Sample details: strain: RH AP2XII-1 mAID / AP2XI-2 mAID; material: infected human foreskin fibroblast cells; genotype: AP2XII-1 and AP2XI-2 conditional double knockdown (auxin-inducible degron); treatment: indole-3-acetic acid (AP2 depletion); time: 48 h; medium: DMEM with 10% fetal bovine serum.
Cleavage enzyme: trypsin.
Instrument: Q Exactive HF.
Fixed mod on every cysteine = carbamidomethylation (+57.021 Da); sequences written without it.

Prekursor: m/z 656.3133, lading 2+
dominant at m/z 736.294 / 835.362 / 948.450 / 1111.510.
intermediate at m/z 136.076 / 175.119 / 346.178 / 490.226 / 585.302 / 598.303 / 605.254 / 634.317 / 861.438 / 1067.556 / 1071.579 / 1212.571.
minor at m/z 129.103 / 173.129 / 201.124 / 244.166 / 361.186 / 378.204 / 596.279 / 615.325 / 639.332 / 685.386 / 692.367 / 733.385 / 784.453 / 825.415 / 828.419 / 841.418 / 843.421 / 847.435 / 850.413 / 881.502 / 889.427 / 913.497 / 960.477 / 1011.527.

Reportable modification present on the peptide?
No modification to report.

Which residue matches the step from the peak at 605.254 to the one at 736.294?
Gap: 131.040 | Match: methionine (M) | Residue mass: 131.040

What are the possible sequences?
* VTYLVMDEADR (prob. 0.90)

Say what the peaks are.
175.12: y1
361.19: y3
490.23: y4
605.25: y5
736.29: y6
835.36: y7
948.45: y8
1111.51: y9
201.12: b2
346.18: b3-H2O
173.13: a2
378.20: int TYL
136.08: Y immonium

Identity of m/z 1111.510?
For m/z 1111.510, the assignment is y9: the last 9 residues (YLVMDEADR), charge 1+.

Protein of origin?
RNA helicase (BN1205_060670, B9PVZ6, Toxoplasma gondii), residues 277 to 287.